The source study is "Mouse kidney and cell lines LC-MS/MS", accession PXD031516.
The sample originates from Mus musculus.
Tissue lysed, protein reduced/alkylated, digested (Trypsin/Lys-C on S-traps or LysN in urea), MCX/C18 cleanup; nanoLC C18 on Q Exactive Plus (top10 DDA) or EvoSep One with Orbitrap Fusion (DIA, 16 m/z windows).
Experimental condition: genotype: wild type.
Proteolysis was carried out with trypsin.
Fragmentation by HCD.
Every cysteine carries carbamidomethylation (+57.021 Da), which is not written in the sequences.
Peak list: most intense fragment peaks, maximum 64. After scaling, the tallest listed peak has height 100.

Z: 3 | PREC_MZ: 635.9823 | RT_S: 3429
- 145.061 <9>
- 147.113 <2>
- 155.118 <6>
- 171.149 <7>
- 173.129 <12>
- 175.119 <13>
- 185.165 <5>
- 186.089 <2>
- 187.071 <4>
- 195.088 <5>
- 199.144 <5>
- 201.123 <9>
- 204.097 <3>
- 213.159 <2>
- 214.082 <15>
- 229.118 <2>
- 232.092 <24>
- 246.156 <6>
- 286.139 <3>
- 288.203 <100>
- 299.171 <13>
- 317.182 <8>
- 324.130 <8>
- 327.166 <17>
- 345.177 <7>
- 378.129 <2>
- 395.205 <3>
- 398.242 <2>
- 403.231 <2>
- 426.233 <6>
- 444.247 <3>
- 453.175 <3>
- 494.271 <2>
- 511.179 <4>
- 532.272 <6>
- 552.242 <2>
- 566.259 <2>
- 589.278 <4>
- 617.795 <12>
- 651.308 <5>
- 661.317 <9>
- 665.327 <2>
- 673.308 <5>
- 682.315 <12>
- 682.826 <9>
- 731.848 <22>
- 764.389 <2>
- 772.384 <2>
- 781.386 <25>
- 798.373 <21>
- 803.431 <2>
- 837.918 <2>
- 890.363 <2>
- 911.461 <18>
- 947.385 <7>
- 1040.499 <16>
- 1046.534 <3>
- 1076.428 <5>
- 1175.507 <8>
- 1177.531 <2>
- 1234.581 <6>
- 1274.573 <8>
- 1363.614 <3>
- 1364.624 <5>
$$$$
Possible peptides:
1. SGSIVVEGHELHEEDIR [high]
Modified residues: none
Chemical formula: C80H128N24O30
Theoretical neutral mass: 1904.9228 Da
Mass error: +1.2 ppm
Bond coverage: 15 of 16
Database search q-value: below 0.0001
Protein's organism: Mus musculus
Fragment annotation: b(2) at 145.061, internal-VV-CO at 171.149, internal-SI-CO at 173.129, y(1) at 175.119, internal-IV-CO at 185.165, internal-EG at 187.071, internal-GH at 195.088, internal-VV at 199.144, internal-SI at 201.123, a(3) at 204.097, internal-IV at 213.159, b(3)-H2O at 214.082, internal-VE at 229.118, b(3) at 232.092, internal-VEG at 286.139, y(2) at 288.203, a(4) at 317.182, internal-EGH at 324.130, b(4)-H2O at 327.166, b(4) at 345.177, y(3) at 403.231, b(5)-H2O at 426.233, b(5) at 444.247, internal-EGHE at 453.175, internal-HEED at 511.179, y(4) at 532.272, y(9)(2+) at 589.278, y(10)(2+) at 617.795, y(5) at 661.317, y(11)-H2O(2+) at 673.308, y(11)(2+) at 682.315, y(12)(2+) at 731.848, y(13)-H2O(2+) at 772.384, y(13)(2+) at 781.386, y(6) at 798.373, y(14)(2+) at 837.918, y(7) at 911.461, y(8) at 1040.499, y(10) at 1234.581, y(11) at 1363.614